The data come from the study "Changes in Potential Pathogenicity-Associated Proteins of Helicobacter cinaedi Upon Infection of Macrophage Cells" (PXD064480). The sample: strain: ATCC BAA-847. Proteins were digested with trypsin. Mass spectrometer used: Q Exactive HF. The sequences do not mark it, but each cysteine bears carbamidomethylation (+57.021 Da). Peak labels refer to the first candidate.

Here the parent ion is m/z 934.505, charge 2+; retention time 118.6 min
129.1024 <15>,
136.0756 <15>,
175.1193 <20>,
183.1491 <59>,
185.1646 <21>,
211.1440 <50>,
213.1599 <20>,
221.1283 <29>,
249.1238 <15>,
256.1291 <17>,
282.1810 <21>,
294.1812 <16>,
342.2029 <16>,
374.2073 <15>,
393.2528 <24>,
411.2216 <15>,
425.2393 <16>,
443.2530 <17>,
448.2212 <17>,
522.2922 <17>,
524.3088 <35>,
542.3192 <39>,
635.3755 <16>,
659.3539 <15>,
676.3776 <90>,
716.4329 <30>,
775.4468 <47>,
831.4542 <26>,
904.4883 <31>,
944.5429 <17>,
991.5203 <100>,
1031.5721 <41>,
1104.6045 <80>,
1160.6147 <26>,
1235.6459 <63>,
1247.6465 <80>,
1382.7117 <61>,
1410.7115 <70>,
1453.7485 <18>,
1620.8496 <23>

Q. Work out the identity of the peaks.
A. 175.1193 y1 +R, 676.3776 y6, 775.4468 y7 +V, 904.4883 y8 +E, 991.5203 y9 +S, 1104.6045 y10 +L, 1235.6459 y11 +M, 1382.7117 y12 +F, 1453.7485 y13 +A, 213.1599 b2 +LV, 659.3539 y6-NH3, 185.1646 a2, 183.1491 int(PI-CO), 211.1440 int(PI), 136.0756 Imm-Y

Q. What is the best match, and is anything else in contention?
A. LVTTAFMLSEVPIGYAR - secure

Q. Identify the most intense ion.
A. The ion observed at m/z 991.5203 is y9. It represents the last 9 residues (SEVPIGYAR), charge 1+.

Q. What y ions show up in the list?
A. y1, y6, y7, y8, y9, y10, y11, y12 and y13.

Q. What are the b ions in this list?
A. b2.

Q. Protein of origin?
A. Conjugal transfer protein TraF (HCBAA847_1892, A0AAI8MQB3), residues 328 to 344.